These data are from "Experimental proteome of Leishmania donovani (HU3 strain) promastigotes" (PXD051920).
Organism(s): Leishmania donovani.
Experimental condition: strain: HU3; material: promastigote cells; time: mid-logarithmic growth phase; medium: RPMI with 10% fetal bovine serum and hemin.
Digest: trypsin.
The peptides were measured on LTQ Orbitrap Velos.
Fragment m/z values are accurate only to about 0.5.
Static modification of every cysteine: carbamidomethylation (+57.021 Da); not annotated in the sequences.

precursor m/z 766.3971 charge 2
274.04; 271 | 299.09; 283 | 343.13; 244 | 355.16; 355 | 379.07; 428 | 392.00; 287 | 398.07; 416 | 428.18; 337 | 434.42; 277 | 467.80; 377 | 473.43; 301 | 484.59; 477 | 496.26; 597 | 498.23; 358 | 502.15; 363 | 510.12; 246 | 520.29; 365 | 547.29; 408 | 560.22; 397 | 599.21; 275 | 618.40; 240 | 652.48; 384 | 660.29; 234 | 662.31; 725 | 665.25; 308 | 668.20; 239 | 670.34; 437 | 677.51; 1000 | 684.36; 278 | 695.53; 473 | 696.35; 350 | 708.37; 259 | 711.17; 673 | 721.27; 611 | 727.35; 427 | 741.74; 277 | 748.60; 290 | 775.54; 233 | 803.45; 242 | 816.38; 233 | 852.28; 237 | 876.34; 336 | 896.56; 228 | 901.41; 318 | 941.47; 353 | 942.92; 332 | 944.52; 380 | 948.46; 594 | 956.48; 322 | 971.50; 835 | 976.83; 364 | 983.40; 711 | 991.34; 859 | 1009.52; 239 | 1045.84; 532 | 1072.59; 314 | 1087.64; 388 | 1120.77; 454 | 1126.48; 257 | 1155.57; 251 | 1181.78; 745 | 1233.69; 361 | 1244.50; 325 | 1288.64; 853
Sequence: INALETDIAANQMK 0.90
Explained intensity: 20%; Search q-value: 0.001; Residues the ladder does not order: I1-A3, T6-D7, Q12-K14
Fragment matches:
274.04; 271 unknown | 299.09; 283 b3 | 343.13; 244 unknown | 355.16; 355 unknown | 379.07; 428 unknown | 392.00; 287 unknown | 398.07; 416 unknown | 428.18; 337 unknown | 434.42; 277 unknown | 467.80; 377 unknown | 473.43; 301 unknown | 484.59; 477 unknown | 496.26; 597 y9^2 | 498.23; 358 unknown | 502.15; 363 y4-18 | 510.12; 246 unknown | 520.29; 365 y4 | 547.29; 408 unknown | 560.22; 397 unknown | 599.21; 275 unknown | 618.40; 240 unknown | 652.48; 384 unknown | 660.29; 234 unknown | 662.31; 725 y6 | 665.25; 308 unknown | 668.20; 239 unknown | 670.34; 437 unknown | 677.51; 1000 unknown | 684.36; 278 unknown | 695.53; 473 unknown | 696.35; 350 unknown | 708.37; 259 unknown | 711.17; 673 unknown | 721.27; 611 unknown | 727.35; 427 unknown | 741.74; 277 unknown | 748.60; 290 unknown | 775.54; 233 y7 | 803.45; 242 unknown | 816.38; 233 unknown | 852.28; 237 b8-18 | 876.34; 336 unknown | 896.56; 228 unknown | 901.41; 318 unknown | 941.47; 353 b9 | 942.92; 332 unknown | 944.52; 380 unknown | 948.46; 594 unknown | 956.48; 322 unknown | 971.50; 835 unknown | 976.83; 364 unknown | 983.40; 711 unknown | 991.34; 859 y9 | 1009.52; 239 unknown | 1045.84; 532 unknown | 1072.59; 314 unknown | 1087.64; 388 unknown | 1120.77; 454 y10 | 1126.48; 257 b11 | 1155.57; 251 unknown | 1181.78; 745 unknown | 1233.69; 361 y11 | 1244.50; 325 unknown | 1288.64; 853 unknown